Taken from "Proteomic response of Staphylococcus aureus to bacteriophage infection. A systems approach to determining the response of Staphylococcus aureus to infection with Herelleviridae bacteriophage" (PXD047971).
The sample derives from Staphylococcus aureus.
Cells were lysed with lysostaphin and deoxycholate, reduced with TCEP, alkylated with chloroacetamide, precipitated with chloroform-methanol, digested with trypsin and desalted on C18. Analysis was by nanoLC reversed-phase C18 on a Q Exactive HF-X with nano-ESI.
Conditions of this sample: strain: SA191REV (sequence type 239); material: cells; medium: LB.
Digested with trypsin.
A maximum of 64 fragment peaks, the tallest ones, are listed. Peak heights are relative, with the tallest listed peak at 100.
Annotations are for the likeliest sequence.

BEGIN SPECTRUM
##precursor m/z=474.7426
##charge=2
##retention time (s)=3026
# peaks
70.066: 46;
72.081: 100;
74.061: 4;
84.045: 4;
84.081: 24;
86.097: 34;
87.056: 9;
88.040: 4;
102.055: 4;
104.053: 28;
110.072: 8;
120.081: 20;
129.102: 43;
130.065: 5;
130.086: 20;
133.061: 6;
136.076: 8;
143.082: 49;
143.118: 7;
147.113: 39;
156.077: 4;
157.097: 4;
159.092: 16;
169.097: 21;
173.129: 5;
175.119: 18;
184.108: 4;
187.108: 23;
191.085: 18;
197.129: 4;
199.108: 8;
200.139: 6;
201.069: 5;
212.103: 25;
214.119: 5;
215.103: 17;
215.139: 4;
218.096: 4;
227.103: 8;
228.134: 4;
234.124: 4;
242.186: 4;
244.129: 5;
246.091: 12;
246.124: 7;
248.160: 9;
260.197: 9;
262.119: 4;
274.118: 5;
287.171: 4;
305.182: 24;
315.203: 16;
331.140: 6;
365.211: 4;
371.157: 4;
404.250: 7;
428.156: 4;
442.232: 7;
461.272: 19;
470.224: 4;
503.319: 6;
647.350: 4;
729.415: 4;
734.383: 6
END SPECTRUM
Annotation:
147.113	y1
248.160	y2
305.182	y3
404.250	y4
461.272	y5
647.350	y6
734.383	y7
215.103	b2
129.102	y1-H2O
130.086	y1-NH3
287.171	y3-H2O
187.108	a2
214.119	internal-GVG
331.140	internal-SWG
72.081	Imm-V
74.061	Imm-T
84.081	Imm-K-NH3
88.040	Imm-D
159.092	Imm-W
Rank 1: VDSWGVGTK 99%
Intensity explained: 44%
Backbone bonds with an ion: 7 of 8
Stretches of unproven order: V1-D2